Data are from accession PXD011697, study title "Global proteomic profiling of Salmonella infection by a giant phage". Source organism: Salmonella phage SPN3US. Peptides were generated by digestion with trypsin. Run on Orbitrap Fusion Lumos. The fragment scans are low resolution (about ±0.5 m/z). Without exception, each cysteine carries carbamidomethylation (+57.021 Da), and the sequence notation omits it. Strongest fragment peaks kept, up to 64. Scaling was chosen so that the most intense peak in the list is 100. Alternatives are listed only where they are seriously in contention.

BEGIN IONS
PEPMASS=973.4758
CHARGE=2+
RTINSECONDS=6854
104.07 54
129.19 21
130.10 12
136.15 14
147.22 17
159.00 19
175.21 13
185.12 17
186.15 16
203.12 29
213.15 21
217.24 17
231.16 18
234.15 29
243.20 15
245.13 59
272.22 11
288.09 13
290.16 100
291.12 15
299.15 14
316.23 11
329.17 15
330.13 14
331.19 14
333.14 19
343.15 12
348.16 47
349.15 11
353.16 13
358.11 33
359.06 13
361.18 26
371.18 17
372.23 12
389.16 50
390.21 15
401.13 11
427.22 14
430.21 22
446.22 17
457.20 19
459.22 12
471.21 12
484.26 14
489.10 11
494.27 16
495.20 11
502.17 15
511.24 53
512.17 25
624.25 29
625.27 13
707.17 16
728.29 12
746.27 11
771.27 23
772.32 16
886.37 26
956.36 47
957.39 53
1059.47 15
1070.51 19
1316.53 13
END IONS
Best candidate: SAMVLEDMIGQFLYNSK [99%]
Chemical formula: C86H136N20O27S2
Calculated mass: 1944.9325 Da
Precursor error: +2.3 ppm
Explained intensity: 43%
Backbone bonds with an ion: 12 of 16
Peak annotations: 290.16 b3, 104.07 immonium M, 511.24 y4, 389.16 b4, 348.16 y3, 956.36 y8, 234.15 y2, 624.25 y5, 361.18 a4, 771.27 y6, 159.00 b2, 147.22 y1, 371.18 b4-H2O, 502.17 b5, 390.21 b4 iso1, 484.26 b5-H2O, 136.15 immonium Y, 625.27 y5 iso1, 728.29 b7-H2O, 746.27 b7